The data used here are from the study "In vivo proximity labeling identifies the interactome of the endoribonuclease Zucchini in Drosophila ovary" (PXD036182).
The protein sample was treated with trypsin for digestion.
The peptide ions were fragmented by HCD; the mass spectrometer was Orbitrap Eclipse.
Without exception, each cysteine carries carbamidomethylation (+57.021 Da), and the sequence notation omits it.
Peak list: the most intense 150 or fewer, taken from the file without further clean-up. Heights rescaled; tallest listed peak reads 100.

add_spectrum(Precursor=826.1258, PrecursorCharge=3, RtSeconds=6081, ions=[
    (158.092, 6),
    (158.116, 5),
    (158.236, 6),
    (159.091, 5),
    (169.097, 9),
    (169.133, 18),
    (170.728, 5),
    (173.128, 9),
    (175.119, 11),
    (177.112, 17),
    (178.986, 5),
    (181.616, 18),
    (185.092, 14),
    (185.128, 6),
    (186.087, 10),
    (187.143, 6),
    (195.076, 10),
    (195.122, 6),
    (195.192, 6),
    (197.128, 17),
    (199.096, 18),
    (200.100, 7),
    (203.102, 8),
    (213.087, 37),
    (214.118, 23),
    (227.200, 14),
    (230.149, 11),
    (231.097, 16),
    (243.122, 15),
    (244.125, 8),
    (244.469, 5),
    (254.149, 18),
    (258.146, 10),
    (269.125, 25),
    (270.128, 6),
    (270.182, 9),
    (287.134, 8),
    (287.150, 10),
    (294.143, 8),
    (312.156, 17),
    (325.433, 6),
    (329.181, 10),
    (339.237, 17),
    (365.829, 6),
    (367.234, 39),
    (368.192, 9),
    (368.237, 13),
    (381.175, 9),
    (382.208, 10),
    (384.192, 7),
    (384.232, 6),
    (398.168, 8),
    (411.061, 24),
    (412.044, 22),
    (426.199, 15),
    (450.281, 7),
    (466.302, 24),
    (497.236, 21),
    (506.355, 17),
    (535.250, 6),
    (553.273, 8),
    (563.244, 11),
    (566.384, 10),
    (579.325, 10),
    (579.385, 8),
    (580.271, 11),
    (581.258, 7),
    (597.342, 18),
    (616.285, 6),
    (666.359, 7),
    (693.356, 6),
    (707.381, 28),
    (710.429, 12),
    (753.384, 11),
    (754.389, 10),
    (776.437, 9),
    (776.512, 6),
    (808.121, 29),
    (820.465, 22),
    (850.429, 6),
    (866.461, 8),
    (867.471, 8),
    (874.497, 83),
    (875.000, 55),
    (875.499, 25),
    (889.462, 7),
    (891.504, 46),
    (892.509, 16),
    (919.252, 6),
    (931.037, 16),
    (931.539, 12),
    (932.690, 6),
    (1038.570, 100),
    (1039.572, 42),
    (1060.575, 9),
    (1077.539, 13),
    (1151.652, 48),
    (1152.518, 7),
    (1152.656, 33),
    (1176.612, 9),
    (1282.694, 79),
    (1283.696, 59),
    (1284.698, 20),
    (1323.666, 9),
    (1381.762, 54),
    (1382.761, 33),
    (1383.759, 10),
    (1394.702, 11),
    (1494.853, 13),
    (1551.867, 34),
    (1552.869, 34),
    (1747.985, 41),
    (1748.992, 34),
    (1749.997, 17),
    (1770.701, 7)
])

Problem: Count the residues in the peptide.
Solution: Its length is 22 residues.

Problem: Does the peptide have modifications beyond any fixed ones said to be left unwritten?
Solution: No.

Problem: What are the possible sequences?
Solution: ETVNATLPVGLVMIFAIQEFKR, 99%

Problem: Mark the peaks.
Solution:
mz,ion
158.092,y1-NH3
169.133,PV-CO internal
175.119,y1
185.128,AI internal
186.087,NA internal
197.128,PV internal
203.102,a2
213.087,b2-H2O
214.118,VN internal
231.097,b2
254.149,PVG internal
269.125,NAT-H2O internal
270.128,NAT-H2O internal isotope
270.182,VGL internal
287.134,NAT internal
312.156,b3-H2O
367.234,LPVG internal
368.237,LPVG internal isotope
426.199,b4-H2O
450.281,y3
466.302,PVGLV internal
497.236,b5-H2O
579.325,y4
597.342,PVGLVM internal
707.381,y5
776.437,y13++
820.465,y6
874.497,y15++
875.000,y15++ isotope
875.499,y15++ 2nd isotope
891.504,y7
892.509,y7 isotope
931.037,y16++
931.539,y16++ isotope
1038.570,y8
1039.572,y8 isotope
1151.652,y9
1152.656,y9 isotope
1282.694,y10
1283.696,y10 isotope
1284.698,y10 2nd isotope
1381.762,y11
1382.761,y11 isotope
1383.759,y11 2nd isotope
1494.853,y12
1551.867,y13
1552.869,y13 isotope
1747.985,y15
1748.992,y15 isotope
1749.997,y15 2nd isotope

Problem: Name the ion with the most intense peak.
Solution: Peak at m/z 1038.570, assigned y8: the last 8 residues (FAIQEFKR), charge 1+.

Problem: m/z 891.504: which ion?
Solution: You are looking at y7 at m/z 891.504, which corresponds to the last 7 residues (AIQEFKR), charge 1+.

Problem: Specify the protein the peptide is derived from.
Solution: deoxyribose-phosphate aldolase (Dera, Q7K209), residues 235 to 256; the same sequence is also encoded elsewhere (other genes: 1).

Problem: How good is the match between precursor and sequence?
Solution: Taking 826.1259 as the calculated m/z, the error equals -0.2 ppm.